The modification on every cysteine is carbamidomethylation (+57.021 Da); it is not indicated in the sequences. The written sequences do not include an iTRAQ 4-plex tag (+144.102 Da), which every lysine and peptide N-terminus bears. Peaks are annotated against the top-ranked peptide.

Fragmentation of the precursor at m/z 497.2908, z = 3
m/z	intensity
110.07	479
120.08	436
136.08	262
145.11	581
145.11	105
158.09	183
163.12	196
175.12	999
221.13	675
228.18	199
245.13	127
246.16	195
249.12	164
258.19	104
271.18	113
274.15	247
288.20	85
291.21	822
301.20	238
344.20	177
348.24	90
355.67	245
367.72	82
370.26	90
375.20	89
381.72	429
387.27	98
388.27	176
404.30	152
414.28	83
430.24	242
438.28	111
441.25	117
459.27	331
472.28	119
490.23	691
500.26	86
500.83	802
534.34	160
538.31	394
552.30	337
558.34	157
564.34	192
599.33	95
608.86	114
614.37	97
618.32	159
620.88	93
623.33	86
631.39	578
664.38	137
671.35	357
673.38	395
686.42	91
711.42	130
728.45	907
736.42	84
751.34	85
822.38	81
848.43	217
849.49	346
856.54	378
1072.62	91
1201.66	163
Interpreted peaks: {"120.08": "immonium F", "145.11": "tag ion", "158.09": "y1-NH3", "175.12": "y1", "245.13": "int(PF)", "246.16": "a1", "271.18": "y2-NH3", "274.15": "b1", "288.20": "y2", "344.20": "int(PFV)", "370.26": "int(KP)", "375.20": "b2", "381.72": "b4++", "387.27": "y3", "430.24": "b5++", "441.25": "int(PPFV)", "490.23": "b3", "500.83": "y7++", "534.34": "y4", "552.30": "b7++", "558.34": "y8++", "608.86": "y9++", "614.37": "y5-NH3", "631.39": "y5", "711.42": "y6-NH3", "728.45": "y6"}
Candidate: ETDKPPFVIR
Assignment confidence: 99%
Mods: only the fixed ones
Theoretical neutral mass: 1488.8544 Da
Share of listed intensity explained: 50%
Bond coverage: 9 of 9
Species: Mus musculus
Neutral mass: 1488.851 Da
Residues whose order the peaks leave open: none

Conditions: The sample derives from Mus musculus. Digested with trypsin. MS used: Q Exactive.